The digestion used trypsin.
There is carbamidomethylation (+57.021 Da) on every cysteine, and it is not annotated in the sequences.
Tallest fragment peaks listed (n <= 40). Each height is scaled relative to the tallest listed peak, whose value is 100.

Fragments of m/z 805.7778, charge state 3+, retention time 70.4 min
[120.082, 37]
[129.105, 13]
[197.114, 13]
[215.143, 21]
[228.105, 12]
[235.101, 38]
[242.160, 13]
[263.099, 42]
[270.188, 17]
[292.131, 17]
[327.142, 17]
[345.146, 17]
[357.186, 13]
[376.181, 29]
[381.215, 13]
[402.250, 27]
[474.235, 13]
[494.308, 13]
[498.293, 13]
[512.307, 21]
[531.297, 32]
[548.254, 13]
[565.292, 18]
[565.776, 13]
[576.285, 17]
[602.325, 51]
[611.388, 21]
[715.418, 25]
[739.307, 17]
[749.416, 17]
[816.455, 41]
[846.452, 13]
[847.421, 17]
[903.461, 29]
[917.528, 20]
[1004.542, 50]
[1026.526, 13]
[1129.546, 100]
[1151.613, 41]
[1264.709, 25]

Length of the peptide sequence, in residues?
Length: 22 residues.

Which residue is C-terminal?
Arginine, i.e. R.

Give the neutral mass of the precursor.
By the relation M = (m/z − 1.00728) × 3, M is 2414.312 Da.

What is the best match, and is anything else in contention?
  EIIGVVSQEPVLFSTTIAENIR (0.99)

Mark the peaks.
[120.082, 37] Imm-F
[129.105, 13] n/a
[197.114, 13] n/a
[215.143, 21] a2
[228.105, 12] n/a
[235.101, 38] n/a
[242.160, 13] n/a
[263.099, 42] n/a
[270.188, 17] n/a
[292.131, 17] n/a
[327.142, 17] n/a
[345.146, 17] internal SQE
[357.186, 13] n/a
[376.181, 29] n/a
[381.215, 13] n/a
[402.250, 27] y3
[474.235, 13] n/a
[494.308, 13] b5-18
[498.293, 13] n/a
[512.307, 21] b5
[531.297, 32] y4
[548.254, 13] n/a
[565.292, 18] n/a
[565.776, 13] n/a
[576.285, 17] y10^2
[602.325, 51] y5
[611.388, 21] b6
[715.418, 25] y6
[739.307, 17] n/a
[749.416, 17] n/a
[816.455, 41] y7
[846.452, 13] n/a
[847.421, 17] n/a
[903.461, 29] n/a
[917.528, 20] y8
[1004.542, 50] y9
[1026.526, 13] n/a
[1129.546, 100] n/a
[1151.613, 41] b11
[1264.709, 25] b12